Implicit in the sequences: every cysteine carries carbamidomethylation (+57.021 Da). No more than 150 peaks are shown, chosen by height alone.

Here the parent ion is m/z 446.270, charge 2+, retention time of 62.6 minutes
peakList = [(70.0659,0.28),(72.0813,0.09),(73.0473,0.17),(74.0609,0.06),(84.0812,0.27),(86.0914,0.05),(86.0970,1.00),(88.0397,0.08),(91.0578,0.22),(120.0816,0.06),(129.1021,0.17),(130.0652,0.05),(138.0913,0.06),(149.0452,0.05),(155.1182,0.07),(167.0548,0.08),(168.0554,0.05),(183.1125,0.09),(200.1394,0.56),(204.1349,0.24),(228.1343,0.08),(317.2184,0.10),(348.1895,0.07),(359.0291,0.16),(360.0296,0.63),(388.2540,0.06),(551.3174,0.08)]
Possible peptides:
#1 NLIYALGK, firm
PTMs: none
Molecular formula: C42H70N10O11
Calculated monoisotopic mass: 890.5226 Da
Explained intensity: 54%
Measured neutral mass: 890.525 Da
Peaks accounted for: y2 204.1349, y3 317.2184, y4 388.2540, y5 551.3174, b2 228.1343, y1-H2O 129.1021, a2 200.1394, int(IYA) 348.1895, immonium K-NH3 84.0812, immonium L/I 86.0970

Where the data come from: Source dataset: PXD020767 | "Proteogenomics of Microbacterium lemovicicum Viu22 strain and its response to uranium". Organism of origin: Microbacterium sp. LEw-1055. Recorded for this sample: strain: Viu22. Protein digestion was performed with trypsin. Data were collected on Q Exactive HF.